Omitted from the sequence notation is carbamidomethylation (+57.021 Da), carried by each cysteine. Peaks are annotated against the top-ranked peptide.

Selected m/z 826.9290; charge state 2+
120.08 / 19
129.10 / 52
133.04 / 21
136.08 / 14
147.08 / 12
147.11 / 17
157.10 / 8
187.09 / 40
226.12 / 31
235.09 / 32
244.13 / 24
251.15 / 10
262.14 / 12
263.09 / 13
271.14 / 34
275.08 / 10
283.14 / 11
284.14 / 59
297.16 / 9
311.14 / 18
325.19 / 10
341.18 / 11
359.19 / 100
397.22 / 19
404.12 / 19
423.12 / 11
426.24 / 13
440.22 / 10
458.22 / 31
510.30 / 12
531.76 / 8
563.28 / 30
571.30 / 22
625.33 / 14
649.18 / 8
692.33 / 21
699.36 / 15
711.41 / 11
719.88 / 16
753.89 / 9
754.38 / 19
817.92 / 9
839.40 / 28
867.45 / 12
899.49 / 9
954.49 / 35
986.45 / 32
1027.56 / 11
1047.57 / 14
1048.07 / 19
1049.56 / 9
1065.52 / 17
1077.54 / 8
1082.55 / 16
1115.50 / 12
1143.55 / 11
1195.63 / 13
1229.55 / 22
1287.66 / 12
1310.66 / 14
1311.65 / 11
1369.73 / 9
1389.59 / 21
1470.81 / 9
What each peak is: y1 +Q at 147.08, y2 +H at 284.14, y3 +L at 397.22, y4 +I at 510.30, y5 +D at 625.33, y6 +E at 754.38, y7 +L at 867.45, y8 +S at 954.49, y9 +Q at 1082.55, y10 +L at 1195.63, y11 +D at 1310.66, y12^2+ +K at 719.88, b4 at 458.22, b5 +L at 571.30, b6 +Q at 699.36, b8 +SL at 899.49, b10 +ED at 1143.55, b12 +IL at 1369.73, b13^2+ +H at 753.89, y9-NH3 at 1065.52, b3-H2O at 325.19, b4-H2O at 440.22, b10-H2O^2+ at 563.28, precursor-H2O^2+ at 817.92
Suggested sequence: VDKDLQSLEDILHQ [99%]
Formula: C71H117N19O26
Monoisotopic mass: 1651.8417 Da
Error: +1.0 ppm
Intensity explained: 35%
Organism: Homo sapiens
Order taken from the database: V1-D2
Apparently also in the isolation window: MMCNEFFEGFPDK (2+), giving y1 at 147.11, y2 at 262.14, b2 at 263.09, y3 at 359.19, b3 at 423.12, y6 at 692.33, y7 at 839.40, y9 at 1115.50, y10 at 1229.55

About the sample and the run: The sample was taken from Homo sapiens. The sample: material: peripheral blood mononuclear cell nuclear extract; treatment: none (nuclear proteome); extract: nuclear extract, FASP digest; method: label-free, UPS2 spike-in. The technique used to fragment the peptides was HCD.